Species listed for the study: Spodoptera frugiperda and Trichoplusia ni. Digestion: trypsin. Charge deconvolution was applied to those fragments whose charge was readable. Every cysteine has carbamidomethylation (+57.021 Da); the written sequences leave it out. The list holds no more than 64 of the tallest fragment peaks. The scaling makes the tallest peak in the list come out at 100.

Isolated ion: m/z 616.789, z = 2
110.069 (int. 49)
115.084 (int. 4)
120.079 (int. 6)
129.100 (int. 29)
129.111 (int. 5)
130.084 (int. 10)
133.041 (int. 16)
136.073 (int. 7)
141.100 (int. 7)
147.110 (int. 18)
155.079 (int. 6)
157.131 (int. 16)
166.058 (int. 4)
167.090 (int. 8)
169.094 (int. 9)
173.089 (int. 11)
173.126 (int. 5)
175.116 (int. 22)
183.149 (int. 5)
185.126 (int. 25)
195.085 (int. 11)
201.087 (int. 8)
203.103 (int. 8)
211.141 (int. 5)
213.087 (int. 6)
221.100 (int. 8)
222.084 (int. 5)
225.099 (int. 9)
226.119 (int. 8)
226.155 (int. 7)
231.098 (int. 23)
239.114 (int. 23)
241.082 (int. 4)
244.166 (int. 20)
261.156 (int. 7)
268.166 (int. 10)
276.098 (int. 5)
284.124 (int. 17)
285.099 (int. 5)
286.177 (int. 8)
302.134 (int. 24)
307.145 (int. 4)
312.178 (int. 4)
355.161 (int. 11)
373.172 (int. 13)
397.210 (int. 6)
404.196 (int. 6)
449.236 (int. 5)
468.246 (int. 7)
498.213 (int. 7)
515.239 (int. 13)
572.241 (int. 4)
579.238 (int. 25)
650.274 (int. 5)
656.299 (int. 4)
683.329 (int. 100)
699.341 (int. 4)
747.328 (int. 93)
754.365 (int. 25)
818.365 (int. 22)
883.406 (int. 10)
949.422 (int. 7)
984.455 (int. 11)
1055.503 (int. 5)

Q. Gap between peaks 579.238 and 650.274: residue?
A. The separation is 71.036, consistent with alanine (A) at residue mass 71.037.

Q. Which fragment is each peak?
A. 175.116 y1+ +R; 579.238 y4+ +PM(ox)C; 650.274 y5+ +A; 747.328 y6+ +P; 818.365 y7+ +A; 185.126 b2+ +IA; 286.177 b3+ +T; 515.239 y4-CH4SO+; 683.329 y6-CH4SO+; 754.365 y7-CH4SO+; 883.406 y8-CH4SO+; 984.455 y9-CH4SO+; 268.166 b3-H2O+; 397.210 b4-H2O+; 468.246 b5-H2O+; 157.131 a2+; 284.124 internal ATE-H2O; 302.134 internal ATE; 373.172 internal ATEA

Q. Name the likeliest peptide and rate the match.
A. IATEAPAPM(ox)CR (confidence 99%)

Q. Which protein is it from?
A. SFRICE_001333 (SFRICE_001333, A0A2H1VG93, Spodoptera frugiperda), residues 475 to 485 (other genes whose proteins hold it: 1).

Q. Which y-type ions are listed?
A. y1, y4, y5, y6 and y7.